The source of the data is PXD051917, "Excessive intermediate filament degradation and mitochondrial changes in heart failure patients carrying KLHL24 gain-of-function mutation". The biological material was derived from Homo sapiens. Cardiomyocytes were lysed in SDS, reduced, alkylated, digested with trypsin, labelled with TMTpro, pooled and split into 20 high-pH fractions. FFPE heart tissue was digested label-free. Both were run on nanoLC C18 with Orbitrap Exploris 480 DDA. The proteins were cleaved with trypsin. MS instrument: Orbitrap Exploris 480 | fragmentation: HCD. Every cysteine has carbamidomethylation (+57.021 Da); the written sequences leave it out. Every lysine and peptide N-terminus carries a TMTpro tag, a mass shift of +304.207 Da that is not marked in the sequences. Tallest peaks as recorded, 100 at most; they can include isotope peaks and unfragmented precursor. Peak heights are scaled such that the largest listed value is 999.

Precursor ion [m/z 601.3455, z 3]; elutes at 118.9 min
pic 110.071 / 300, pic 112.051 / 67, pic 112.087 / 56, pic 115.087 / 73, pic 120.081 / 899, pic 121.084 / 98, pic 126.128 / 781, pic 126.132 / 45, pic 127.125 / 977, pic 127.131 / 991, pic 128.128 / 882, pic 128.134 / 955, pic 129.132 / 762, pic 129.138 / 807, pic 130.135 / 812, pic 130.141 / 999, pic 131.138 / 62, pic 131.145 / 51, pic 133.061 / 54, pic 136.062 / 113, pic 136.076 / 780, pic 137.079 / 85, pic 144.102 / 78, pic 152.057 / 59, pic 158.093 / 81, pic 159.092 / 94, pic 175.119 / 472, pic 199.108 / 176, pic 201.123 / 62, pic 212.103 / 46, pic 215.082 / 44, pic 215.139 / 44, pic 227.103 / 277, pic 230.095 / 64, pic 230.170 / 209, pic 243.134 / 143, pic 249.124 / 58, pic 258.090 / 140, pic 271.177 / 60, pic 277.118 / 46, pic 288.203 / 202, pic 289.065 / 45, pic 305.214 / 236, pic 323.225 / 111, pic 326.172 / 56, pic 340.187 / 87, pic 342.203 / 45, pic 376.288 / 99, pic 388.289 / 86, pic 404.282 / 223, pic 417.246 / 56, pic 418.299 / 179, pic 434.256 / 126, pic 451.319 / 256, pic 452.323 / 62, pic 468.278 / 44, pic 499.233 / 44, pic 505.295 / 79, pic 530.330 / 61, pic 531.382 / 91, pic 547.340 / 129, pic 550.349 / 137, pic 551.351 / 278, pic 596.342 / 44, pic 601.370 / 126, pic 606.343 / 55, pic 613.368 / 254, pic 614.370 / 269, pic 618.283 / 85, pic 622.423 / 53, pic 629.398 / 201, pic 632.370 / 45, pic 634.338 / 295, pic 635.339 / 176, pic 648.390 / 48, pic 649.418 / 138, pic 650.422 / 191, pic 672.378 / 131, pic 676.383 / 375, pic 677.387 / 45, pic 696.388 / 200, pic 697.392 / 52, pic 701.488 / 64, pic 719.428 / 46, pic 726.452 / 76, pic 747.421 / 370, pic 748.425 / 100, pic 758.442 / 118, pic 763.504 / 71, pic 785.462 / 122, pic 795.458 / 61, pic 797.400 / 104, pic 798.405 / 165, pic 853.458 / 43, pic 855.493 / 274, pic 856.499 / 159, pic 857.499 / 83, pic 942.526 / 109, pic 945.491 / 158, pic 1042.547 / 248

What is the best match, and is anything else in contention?
LEEALSPEVLELR [99%]

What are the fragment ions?
175.119 -> y1, 288.203 -> y2, 417.246 -> y3, 530.330 -> y4, 629.398 -> y5, 758.442 -> y6, 855.493 -> y7, 942.526 -> y8, 418.299 -> b1, 547.340 -> b2, 676.383 -> b3, 747.421 -> b4, 158.093 -> y1-NH3, 271.177 -> y2-NH3, 648.390 -> a3, 719.428 -> a4, 326.172 -> internal PEV, 342.203 -> internal EVL, 112.087 -> imm. R-NH3, 305.214 -> whole tag, 126.128 -> reporter, 126.132 -> reporter, 127.125 -> reporter, 127.131 -> reporter, 128.128 -> reporter, 128.134 -> reporter, 129.132 -> reporter, 129.138 -> reporter, 130.135 -> reporter, 130.141 -> reporter, 131.138 -> reporter, 131.145 -> reporter, 677.387 -> b3 isotope, 748.425 -> b4 isotope, 856.499 -> y7 isotope, 857.499 -> y7 2nd isotope
Another precursor seems to contribute: EAEYFELPELVR, charge 3, m/z 600.32; its peaks: 505.295 -> b2, 613.368 -> y5, 634.338 -> b3, 726.452 -> y6, 797.400 -> b4